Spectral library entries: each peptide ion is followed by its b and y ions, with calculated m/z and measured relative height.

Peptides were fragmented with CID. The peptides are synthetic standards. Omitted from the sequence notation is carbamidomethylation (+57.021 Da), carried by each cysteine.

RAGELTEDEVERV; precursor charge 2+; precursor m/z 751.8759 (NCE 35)
274.187 / 9 y2
403.230 / 6 y3
414.210 / 12 b4
501.230 / 3 b9++
502.298 / 24 y4
527.294 / 6 b5
628.341 / 9 b6
631.341 / 73 y5
673.825 / 3 y12++
693.336 / 64 b12++
757.384 / 6 b7
872.411 / 100 b8
976.458 / 6 y8
1001.453 / 24 b9
1089.542 / 12 y9
1100.522 / 18 b10
1229.564 / 27 b11
1275.606 / 6 y11
1346.643 / 6 y12

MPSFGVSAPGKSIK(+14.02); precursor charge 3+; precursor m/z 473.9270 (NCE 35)
181.126 / 4 y3++
229.101 / 4 b2
316.133 / 1 b3
322.211 / 11 y6++
357.729 / 1 y7++
361.245 / 1 y3
401.245 / 5 y8++
450.779 / 2 y9++
463.201 / 1 b4
479.290 / 5 y10++
546.361 / 2 y5
552.824 / 9 y11++
596.340 / 45 y12++
643.414 / 8 y6
644.867 / 100 y13++
714.451 / 1 y7
777.360 / 2 b8
801.483 / 3 y8

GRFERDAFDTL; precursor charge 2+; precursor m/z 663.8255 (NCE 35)
323.675 / 2 b5++
381.188 / 19 b6++
416.707 / 2 b7++
490.241 / 7 b4
547.754 / 100 b9++
557.264 / 2 y9++
598.278 / 4 b10++
646.342 / 5 b5
761.369 / 3 b6
837.410 / 3 y7
1113.521 / 2 y9

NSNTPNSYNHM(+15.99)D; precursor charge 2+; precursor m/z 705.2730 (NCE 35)
202.082 / 1 b2
281.080 / 2 y2
316.125 / 4 b3
417.173 / 27 b4
418.139 / 10 y3
497.190 / 4 y8++
532.182 / 16 y4
547.714 / 5 y9++
565.237 / 1 b10++
604.735 / 17 y10++
628.269 / 11 b6
638.754 / 13 b11++
648.251 / 17 y11++
695.245 / 7 y5
782.277 / 11 y6
878.364 / 3 b8
896.320 / 3 y7
992.407 / 2 b9
993.373 / 100 y8
1094.421 / 24 y9
1129.466 / 3 b10
1208.464 / 5 y10

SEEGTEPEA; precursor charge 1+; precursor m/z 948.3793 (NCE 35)
316.150 / 20 y3
346.124 / 2 b3
403.146 / 2 b4
445.193 / 6 y4
504.194 / 2 b5
546.241 / 1 y5
603.262 / 5 y6
633.236 / 100 b6
730.289 / 2 b7
732.305 / 25 y7
859.332 / 37 b8

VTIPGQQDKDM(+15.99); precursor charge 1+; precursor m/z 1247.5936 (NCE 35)
409.175 / 2 y3
411.260 / 2 b4
524.202 / 3 y4
652.261 / 2 y5
724.399 / 2 b7
837.341 / 2 y7
839.426 / 3 b8
934.393 / 100 y8
967.521 / 4 b9
1047.478 / 14 y9
1082.548 / 61 b10
1148.525 / 3 y10

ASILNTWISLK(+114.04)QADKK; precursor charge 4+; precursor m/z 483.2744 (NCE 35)
159.076 / 6 b2
272.160 / 2 b3
275.208 / 2 y2
344.533 / 1 y8+++
382.228 / 10 y9+++
385.245 / 15 b4
416.238 / 1 y6++
444.254 / 8 y10+++
461.272 / 2 y4
472.780 / 2 y7++
499.287 / 2 b5
516.296 / 31 y8++
553.646 / 15 y13+++
572.838 / 100 y9++
589.330 / 1 y5
591.340 / 49 y14+++
600.335 / 6 b6
620.351 / 7 y15+++
665.878 / 14 y10++
716.401 / 3 y11++
773.423 / 12 y12++
786.414 / 3 b7
829.965 / 8 y13++
831.468 / 3 y6

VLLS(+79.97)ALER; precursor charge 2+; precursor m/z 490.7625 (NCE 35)
175.119 / 10 y1
213.160 / 14 b2
244.645 / 3 y4++
304.162 / 6 y2
326.244 / 4 b3
328.144 / 1 y5++
384.686 / 13 y6++
417.246 / 6 y3
441.228 / 100 y7++
564.279 / 1 b5
655.281 / 9 y5
768.365 / 21 y6
806.406 / 3 b7
881.449 / 1 y7